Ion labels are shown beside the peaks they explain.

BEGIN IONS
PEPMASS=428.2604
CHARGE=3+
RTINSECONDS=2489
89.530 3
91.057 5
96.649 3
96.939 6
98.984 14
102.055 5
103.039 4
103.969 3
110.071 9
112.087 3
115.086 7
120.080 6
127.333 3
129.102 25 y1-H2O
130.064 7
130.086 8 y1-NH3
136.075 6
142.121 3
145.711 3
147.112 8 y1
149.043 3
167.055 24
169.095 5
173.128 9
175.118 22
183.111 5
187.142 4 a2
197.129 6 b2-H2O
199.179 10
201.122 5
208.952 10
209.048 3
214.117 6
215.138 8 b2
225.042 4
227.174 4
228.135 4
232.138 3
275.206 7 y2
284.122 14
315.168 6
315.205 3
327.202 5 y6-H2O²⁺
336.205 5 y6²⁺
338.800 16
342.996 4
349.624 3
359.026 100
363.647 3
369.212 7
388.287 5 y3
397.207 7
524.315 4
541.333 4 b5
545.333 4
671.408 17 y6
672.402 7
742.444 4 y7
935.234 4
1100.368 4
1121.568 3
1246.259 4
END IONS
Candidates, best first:
* ITVNLAPADIKK: confident, 99%
Modifications: none
Molecular formula: C58H103N15O17
Error: -4.9 ppm
Cleavages seen: 6 of 11
Species: Nitrospira moscoviensis
Stretches of unproven order: I1-T2, V3-L5, P7-D9

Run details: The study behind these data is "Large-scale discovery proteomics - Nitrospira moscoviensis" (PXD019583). The sample derives from Nitrospira moscoviensis. The proteins underwent trypsin digestion. Instrument: Q Exactive.